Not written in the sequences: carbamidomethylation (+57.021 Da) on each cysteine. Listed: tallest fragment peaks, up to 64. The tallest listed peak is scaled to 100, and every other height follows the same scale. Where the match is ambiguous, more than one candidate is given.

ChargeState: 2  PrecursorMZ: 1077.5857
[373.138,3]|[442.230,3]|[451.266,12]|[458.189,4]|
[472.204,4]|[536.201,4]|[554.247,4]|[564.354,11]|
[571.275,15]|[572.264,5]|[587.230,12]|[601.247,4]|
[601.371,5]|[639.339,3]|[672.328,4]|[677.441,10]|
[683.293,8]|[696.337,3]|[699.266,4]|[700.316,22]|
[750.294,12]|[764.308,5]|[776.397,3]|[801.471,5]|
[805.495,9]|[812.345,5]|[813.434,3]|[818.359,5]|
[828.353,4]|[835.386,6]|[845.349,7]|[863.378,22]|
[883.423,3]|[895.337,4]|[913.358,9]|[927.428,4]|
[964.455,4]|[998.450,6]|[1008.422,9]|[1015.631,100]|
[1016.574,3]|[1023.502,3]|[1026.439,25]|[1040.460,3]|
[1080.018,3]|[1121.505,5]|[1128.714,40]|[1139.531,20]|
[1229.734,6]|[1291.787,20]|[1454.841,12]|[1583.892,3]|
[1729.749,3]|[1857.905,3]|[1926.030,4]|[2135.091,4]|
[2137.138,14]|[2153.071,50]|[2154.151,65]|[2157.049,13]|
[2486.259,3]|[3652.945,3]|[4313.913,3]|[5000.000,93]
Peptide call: IDVNEEYYLPIQLLYLR (very strong)
PTMs: none; Elemental formula: C102H156N22O29; Calculated mass: 2153.1409 Da; Explained intensity: 58%; Bond coverage: 11 of 16; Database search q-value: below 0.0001; Order not fixed by the main ion series: I1-D2, V3-N4, P10-I11, Y15-R17
Fragment annotation: 373.138 internal NEE | 442.230 b4+ | 451.266 y3+ | 458.189 internal DVNE | 472.204 internal VNEE | 536.201 internal NEEY | 554.247 b5-NH3+ | 564.354 y4+ | 571.275 b5+ | 677.441 y5+ | 683.293 b6-NH3+ | 700.316 b6+ | 805.495 y6+ | 835.386 a7+ | 863.378 b7+ | 998.450 a8+ | 1008.422 b8-H2O+ | 1015.631 y8+ | 1026.439 b8+ | 1121.505 b9-H2O+ | 1128.714 y9+ | 1139.531 b9+ | 1291.787 y10+ | 1454.841 y11+ | 1583.892 y12+ | 1926.030 y15+ | 2154.151 prec+

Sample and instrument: Sample organism: Adineta vaga. Experimental condition: material: whole animal soluble protein extract. Protein digestion was performed with trypsin. Acquired on timsTOF Pro.